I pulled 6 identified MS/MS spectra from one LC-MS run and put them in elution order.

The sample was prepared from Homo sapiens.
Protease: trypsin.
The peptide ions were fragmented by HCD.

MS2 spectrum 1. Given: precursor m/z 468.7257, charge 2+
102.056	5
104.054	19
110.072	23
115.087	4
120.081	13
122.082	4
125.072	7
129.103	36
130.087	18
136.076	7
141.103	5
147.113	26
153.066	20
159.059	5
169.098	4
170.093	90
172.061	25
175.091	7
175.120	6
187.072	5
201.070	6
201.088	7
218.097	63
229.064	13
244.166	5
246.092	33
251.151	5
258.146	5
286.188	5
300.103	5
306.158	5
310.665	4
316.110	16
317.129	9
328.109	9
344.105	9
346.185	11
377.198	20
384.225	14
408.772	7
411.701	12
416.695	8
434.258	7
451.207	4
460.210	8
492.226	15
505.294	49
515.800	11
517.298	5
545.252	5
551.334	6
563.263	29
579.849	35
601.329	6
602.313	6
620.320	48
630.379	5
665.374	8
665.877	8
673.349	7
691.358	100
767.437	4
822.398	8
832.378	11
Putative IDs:
* NMADAMRK (secure, 99%)
Backbone bonds with an ion: 6 of 7
Protein's organism: Homo sapiens
Residues the ladder does not order: M6-R7
Matched peaks:
104.054  imm. M
129.103  y1-H2O
130.087  y1-NH3
147.113  y1
187.072  int AD
218.097  a2
229.064  b2-NH3
246.092  b2
286.188  y2-NH3
300.103  b3-NH3
310.665  y5^2+
317.129  b3
346.185  y6^2+
411.701  y7^2+
434.258  y3
460.210  precursor-NH3^2+
505.294  y4
602.313  y5-H2O
620.320  y5
673.349  y6-H2O
691.358  y6
822.398  y7

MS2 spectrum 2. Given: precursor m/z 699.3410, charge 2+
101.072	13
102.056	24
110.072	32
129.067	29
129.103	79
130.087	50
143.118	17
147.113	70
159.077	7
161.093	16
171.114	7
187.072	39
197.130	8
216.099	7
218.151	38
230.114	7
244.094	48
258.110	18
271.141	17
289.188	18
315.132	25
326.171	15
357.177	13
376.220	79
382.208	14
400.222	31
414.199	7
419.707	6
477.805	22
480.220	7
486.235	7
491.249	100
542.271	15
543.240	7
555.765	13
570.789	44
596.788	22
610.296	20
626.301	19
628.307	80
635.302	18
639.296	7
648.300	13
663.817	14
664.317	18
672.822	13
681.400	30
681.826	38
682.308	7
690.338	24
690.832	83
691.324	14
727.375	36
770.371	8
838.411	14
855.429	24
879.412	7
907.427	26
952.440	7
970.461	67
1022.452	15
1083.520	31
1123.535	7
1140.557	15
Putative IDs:
* AGEGLDQVHN[Deamidated]SAAK (secure, 99%)
Backbone bonds with an ion: 13 of 13
Protein's organism: Homo sapiens
Residues the ladder does not order: none
Matched peaks:
101.072  a2
102.056  imm. E
110.072  imm. H
129.067  b2
129.103  y1-H2O
130.087  y1-NH3
143.118  int GL-CO
147.113  y1
159.077  int SA
171.114  int GL
187.072  int GE
216.099  int DQ-CO
218.151  y2
230.114  a3
244.094  int DQ
258.110  b3
289.188  y3
315.132  b4
357.177  int LDQ
376.220  y4
414.199  int GLDQ
419.707  y8-NH3^2+
480.220  int DQVH
491.249  y5
542.271  y10^2+
543.240  b6
570.789  y11^2+
610.296  y6-H2O
626.301  y12-H2O^2+
628.307  y6
635.302  y12^2+
663.817  y13^2+
664.317  y13^2+ isotope
690.338  precursor-H2O^2+
690.832  precursor-NH3^2+
727.375  y7
770.371  b8
838.411  y8-NH3
855.429  y8
907.427  b9
952.440  y9-H2O
970.461  y9
1022.452  b10
1123.535  y11-NH3
1140.557  y11

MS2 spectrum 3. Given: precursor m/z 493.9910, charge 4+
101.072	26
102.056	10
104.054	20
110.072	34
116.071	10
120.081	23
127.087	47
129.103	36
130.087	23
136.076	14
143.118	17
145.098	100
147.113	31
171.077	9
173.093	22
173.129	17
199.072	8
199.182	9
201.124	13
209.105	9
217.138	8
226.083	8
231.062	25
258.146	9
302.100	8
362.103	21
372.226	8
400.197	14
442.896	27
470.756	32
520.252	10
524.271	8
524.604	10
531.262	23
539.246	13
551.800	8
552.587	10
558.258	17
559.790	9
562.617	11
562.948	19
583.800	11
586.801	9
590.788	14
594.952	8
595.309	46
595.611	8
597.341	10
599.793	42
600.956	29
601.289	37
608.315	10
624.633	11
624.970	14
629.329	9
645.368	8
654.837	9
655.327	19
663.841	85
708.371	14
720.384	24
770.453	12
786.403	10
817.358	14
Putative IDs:
* TAN[Deamidated]DMIHAENMRLGRDK (secure, 98%)
Backbone bonds with an ion: 9 of 16
Protein's organism: Homo sapiens
Residues the ladder does not order: E9-D16
Matched peaks:
102.056  imm. E
104.054  imm. M
110.072  imm. H
129.103  y1-H2O
130.087  y1-NH3
145.098  a2
147.113  y1
173.093  b2
209.105  int HA
231.062  int N[Deamidated]D
302.100  int AN[Deamidated]D
362.103  int N[Deamidated]DM
442.896  y11^3+
524.271  y13^3+
524.604  y13^3+ isotope
559.790  y9^2+
562.617  y14^3+
562.948  y14^3+ isotope
586.801  y10-NH3^2+
595.309  y10^2+
600.956  y15^3+
601.289  y15^3+ isotope
624.633  y16^3+
624.970  y16^3+ isotope
654.837  y11-H2O^2+
655.327  y11-NH3^2+
663.841  y11^2+
720.384  y12^2+

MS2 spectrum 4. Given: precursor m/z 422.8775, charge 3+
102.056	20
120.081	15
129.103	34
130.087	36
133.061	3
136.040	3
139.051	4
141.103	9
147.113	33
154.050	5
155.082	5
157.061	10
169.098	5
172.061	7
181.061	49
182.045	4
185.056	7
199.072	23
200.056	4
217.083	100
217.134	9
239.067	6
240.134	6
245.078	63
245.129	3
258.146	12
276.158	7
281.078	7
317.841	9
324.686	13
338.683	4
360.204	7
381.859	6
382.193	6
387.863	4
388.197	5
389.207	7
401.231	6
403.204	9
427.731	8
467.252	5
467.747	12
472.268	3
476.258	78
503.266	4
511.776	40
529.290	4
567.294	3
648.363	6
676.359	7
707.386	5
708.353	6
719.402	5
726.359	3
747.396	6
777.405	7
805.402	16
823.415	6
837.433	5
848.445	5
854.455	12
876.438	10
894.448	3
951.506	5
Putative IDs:
* DEAPFRQFEK (secure, 99%)
Backbone bonds with an ion: 6 of 9
Protein's organism: Homo sapiens
Residues the ladder does not order: D1-E2, R6-F8
Matched peaks:
102.056  imm. E
120.081  imm. F
129.103  y1-H2O
130.087  y1-NH3
141.103  int AP-CO
147.113  y1
169.098  int AP
217.083  a2
217.134  int PF-CO
245.078  b2
245.129  int PF
258.146  y2-H2O
276.158  y2
317.841  y7^3+
401.231  int PFR
427.731  y6^2+
467.252  y7-H2O^2+
467.747  y7-NH3^2+
472.268  int APFR
476.258  y7^2+
503.266  y8-NH3^2+
511.776  y8^2+
529.290  int PFRQ
567.294  y9-H2O^2+
676.359  int PFRQF
707.386  y5
805.402  int PFRQFE
837.433  y6-NH3
854.455  y6
951.506  y7

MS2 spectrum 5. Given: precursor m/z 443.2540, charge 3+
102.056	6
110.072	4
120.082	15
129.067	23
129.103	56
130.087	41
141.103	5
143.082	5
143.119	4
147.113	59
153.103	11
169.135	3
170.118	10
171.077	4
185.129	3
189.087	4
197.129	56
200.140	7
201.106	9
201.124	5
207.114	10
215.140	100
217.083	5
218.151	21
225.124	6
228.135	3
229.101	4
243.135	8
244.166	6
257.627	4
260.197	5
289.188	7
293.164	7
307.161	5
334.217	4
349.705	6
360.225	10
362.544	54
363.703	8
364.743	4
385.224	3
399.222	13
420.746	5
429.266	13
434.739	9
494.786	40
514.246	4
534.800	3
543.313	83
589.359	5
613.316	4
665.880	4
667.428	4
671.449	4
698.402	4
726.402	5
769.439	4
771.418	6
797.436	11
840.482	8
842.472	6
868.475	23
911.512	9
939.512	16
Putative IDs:
* EIPMERVIAAAK (secure, 99%)
Backbone bonds with an ion: 8 of 11
Protein's organism: Homo sapiens
Residues the ladder does not order: E1-I2, R6-I8
Matched peaks:
102.056  a1
129.103  y1-H2O
130.087  y1-NH3
143.082  int AA
147.113  y1
185.129  int IA
200.140  y2-H2O
201.106  int PM-CO
201.124  y2-NH3
215.140  a2
218.151  y2
225.124  b2-H2O
229.101  int PM
243.135  b2
289.188  y3
360.225  y4
362.544  y10^3+
364.743  y7^2+
385.224  int ERV
429.266  y8^2+
494.786  y9^2+
514.246  int PMER
534.800  y10-NH3^2+
543.313  y10^2+
613.316  int PMERV
726.402  int PMERVI

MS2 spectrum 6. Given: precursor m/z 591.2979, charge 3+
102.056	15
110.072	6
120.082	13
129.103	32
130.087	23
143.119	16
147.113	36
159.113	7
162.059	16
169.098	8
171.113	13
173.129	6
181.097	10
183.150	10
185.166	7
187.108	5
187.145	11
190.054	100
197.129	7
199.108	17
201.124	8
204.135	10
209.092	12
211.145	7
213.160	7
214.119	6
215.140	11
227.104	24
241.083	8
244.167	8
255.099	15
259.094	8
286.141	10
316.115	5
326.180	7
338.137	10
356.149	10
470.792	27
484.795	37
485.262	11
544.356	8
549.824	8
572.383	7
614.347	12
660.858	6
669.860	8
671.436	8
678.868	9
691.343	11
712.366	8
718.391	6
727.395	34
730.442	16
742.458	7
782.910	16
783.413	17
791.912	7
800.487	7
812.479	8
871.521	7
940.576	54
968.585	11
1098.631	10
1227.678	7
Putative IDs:
* [Acetyl]-M[Oxidation]EPEEGTPLWRLQK (secure, 99%)
Backbone bonds with an ion: 9 of 13
Protein's organism: Homo sapiens
Residues the ladder does not order: G6-T7, P8-L9, R11-Q13
Matched peaks:
102.056  imm. E
129.103  y1-H2O
130.087  y1-NH3
147.113  y1
162.059  a1
171.113  int TP-CO
181.097  int TP-H2O
183.150  int PL-CO
190.054  b1
199.108  int TP
209.092  int EP-H2O
211.145  int PL
227.104  int EP
241.083  int EE-H2O
255.099  b2-CH4SO
259.094  int EE
316.115  int EEG
338.137  int EPE-H2O
356.149  int EPE
470.792  y7^2+
544.356  y4
549.824  y9^2+
614.347  y10^2+
669.860  y11-H2O^2+
678.868  y11^2+
718.391  y12-H2O^2+
727.395  y12^2+
730.442  y5
782.910  y13-H2O^2+
783.413  y13-NH3^2+
791.912  y13^2+
940.576  y7
1098.631  y9
1227.678  y10